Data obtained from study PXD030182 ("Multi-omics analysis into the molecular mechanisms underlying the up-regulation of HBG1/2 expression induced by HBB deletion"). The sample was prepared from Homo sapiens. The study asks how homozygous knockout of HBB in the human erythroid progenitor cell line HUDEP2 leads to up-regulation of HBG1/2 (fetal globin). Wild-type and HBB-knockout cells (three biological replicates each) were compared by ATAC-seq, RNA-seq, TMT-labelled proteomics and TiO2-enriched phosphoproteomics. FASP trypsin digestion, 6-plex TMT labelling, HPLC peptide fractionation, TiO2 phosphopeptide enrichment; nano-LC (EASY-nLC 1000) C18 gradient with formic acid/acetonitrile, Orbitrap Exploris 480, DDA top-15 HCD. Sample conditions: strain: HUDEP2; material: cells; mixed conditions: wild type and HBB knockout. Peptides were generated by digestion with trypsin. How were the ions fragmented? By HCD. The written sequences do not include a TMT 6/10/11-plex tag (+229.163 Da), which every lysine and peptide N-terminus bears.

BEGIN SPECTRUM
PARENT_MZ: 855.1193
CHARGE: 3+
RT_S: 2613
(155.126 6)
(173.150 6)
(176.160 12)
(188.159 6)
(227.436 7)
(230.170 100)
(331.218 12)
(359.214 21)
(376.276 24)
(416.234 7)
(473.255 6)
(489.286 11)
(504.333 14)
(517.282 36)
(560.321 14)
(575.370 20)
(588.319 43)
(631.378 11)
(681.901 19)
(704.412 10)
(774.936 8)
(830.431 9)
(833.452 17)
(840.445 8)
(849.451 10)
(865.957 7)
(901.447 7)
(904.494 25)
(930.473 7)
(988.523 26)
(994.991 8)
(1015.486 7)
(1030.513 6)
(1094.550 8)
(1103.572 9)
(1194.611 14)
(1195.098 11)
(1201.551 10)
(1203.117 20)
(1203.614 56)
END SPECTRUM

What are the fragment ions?
376.276 -> y1 +K; 504.333 -> y2 +Q; 575.370 -> y3 +A; 704.412 -> y4 +E; 833.452 -> y5 +E; 904.494 -> y6 +A; 631.378 -> y7++ +K; 681.901 -> y8++ +T; 774.936 -> y10++ +GE; 988.523 -> y14++; 359.214 -> b1 +E; 416.234 -> b2 +G; 517.282 -> b3 +T; 588.319 -> b4 +A; 901.447 -> b7 +PSE; 1015.486 -> b8 +N; 1201.551 -> b10 +GE; 830.431 -> b12++ +TK; 865.957 -> b13++ +A; 930.473 -> b14++ +E; 994.991 -> b15++ +E; 1030.513 -> b16++ +A; 1094.550 -> b17++ +Q; 331.218 -> a1; 489.286 -> a3; 560.321 -> a4; 849.451 -> p-NH3+++; 230.170 -> cleaved tag

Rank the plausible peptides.
EGTAPSENGETKAEEAQK
Estimated probability: 99%
Competing matches: none

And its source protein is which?
High mobility group nucleosome-binding domain-containing protein 3 (HMGN3, Q15651), residues 73 to 90.